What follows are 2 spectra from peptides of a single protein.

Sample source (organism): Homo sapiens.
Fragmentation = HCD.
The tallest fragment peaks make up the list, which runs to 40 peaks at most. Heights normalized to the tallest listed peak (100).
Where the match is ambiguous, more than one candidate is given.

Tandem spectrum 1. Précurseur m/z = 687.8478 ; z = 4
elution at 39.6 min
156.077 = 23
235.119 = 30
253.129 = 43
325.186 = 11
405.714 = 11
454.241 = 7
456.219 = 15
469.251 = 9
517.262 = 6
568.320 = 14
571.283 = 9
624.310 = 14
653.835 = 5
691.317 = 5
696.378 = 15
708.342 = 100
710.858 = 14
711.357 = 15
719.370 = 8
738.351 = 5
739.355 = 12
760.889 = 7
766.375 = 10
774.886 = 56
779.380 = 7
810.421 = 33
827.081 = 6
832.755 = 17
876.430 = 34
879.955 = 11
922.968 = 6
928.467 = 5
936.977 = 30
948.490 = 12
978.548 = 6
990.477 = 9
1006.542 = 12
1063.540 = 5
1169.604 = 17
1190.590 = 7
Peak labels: 156.077: y1 | 253.129: y2 | 708.342: y6 | 779.380: y7 | 876.430: y8 | 990.477: y9 | 469.251: b5 | 568.320: b6 | 696.378: b7 | 810.421: b8 | 405.714: b8++ | 454.241: b9++ | 1006.542: b10 | 1169.604: b11 | 653.835: b12++ | 710.858: b13++ | 774.886: b14++ | 879.955: b16++ | 936.977: b17++ | 832.755: b23+++ | 235.119: y2-H2O | 691.317: y6-NH3 | 766.375: b14-NH3++ | 928.467: b17-NH3++ | 978.548: a10 | 325.186: internal-PLN | 456.219: internal-PSRD | 624.310: internal-PAPSRD | 739.355: internal-PVYHNQ | 711.357: b13++ iso1
Assignment: RPAGSVQNPVYHNQPLNPAPSRDPH (confidence 0.99)

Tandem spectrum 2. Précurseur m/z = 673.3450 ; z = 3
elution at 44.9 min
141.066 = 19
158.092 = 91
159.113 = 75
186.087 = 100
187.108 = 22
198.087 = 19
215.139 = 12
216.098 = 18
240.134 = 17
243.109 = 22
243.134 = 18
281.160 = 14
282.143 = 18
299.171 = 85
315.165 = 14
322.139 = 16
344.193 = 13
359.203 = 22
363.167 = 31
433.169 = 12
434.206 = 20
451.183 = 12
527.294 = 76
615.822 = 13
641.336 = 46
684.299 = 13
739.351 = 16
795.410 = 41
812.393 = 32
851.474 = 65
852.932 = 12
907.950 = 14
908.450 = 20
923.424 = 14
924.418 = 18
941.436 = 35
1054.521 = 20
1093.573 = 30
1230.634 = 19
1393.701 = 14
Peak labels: 359.203: y3 | 527.294: y5 | 641.336: y6 | 851.474: y8 | 1093.573: y10 | 1230.634: y11 | 615.822: y11++ | 1393.701: y12 | 795.410: y14++ | 187.108: b2 | 315.165: b3 | 158.092: y1-NH3 | 907.950: y16-NH3++ | 159.113: a2 | 243.109: internal-QN | 739.351: internal-PVYHNQ | 908.450: y16-NH3++ iso1
Assignment: SVQNPVYHNQPLNPAPSR (confidence 0.99)

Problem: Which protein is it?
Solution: Epidermal growth factor receptor (EGFR, P00533).

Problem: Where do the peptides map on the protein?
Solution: RPAGSVQNPVYHNQPLNPAPSRDPH (1100-1124), SVQNPVYHNQPLNPAPSR (1104-1121).

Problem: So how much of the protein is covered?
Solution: They cover 2% of the protein, 25 of its 1210 residues.